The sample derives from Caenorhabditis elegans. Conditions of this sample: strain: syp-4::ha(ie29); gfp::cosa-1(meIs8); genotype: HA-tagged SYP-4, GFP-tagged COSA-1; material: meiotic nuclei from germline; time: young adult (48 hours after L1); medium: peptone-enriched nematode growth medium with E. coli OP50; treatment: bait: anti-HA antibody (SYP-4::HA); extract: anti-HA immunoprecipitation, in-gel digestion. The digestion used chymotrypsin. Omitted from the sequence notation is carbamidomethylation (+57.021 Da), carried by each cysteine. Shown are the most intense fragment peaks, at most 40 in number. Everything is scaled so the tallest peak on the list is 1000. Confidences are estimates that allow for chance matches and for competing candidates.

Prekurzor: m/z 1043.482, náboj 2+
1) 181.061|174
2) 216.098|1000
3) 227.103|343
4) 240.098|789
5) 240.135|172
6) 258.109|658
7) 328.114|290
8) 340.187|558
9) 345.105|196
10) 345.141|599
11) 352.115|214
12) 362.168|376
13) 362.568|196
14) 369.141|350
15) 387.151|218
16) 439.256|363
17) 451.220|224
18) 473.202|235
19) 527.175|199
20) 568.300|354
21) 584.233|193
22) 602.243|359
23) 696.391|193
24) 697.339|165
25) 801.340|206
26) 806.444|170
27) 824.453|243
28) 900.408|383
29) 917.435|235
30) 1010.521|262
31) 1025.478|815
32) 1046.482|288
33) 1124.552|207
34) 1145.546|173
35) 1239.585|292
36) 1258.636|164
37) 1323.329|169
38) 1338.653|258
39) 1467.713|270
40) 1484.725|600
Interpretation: SQEQEPEIVEKQADNDVQ, probable
Modified residues: none
Formula: C85H136N24O37
Organism: Caenorhabditis elegans
Observed mass: 2084.949 Da
Cleavage: one end was not made by the enzyme
Peak identities: 216.098 [b2] | 328.114 [b3-NH3] | 340.187 [int(PEI)] | 345.105 [int(DND)] | 345.141 [b3] | 369.141 [int(EQE-H2O)] | 387.151 [int(EQE)] | 439.256 [int(PEIV)] | 473.202 [b4] | 568.300 [int(PEIVE)] | 584.233 [b5-H2O] | 602.243 [b5] | 696.391 [int(PEIVEK)] | 900.408 [y8-NH3] | 917.435 [y8] | 1046.482 [y9] | 1145.546 [y10] | 1258.636 [y11] | 1467.713 [y13-NH3] | 1484.725 [y13]